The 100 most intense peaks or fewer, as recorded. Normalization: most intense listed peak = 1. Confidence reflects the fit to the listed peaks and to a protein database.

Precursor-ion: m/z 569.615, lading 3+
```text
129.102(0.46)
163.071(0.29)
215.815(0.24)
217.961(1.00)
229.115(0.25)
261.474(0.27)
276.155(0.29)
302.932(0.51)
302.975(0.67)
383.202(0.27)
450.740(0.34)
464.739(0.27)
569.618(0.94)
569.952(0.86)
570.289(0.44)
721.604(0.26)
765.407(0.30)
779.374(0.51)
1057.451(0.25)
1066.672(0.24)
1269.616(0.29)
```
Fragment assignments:
129.102  y(1)-H2O
276.155  y(2)
383.202  b(6)(2+)
464.739  b(7)(2+)
569.618  p(3+)
569.952  p(3+) iso1
570.289  p(3+) iso2
765.407  b(6)
779.374  y(7)
1057.451  y(9)
Assignment: HRKEVDYSDSLTEK
Confidence: 0.90
PTMs: none
Molecular formula: C72H115N21O27
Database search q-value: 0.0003
Species: Homo sapiens
Precursor neutral mass: 1705.823 Da
Residues the ladder does not order: H1-V5, S8-T12, E13-K14

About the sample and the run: The sample was prepared from Homo sapiens. Recorded for this sample: strain: HEK293; material: cells; extract: FLAG immunoprecipitation. Enzyme: trypsin. MS2 spectra: HCD, acquired on Q Exactive HF.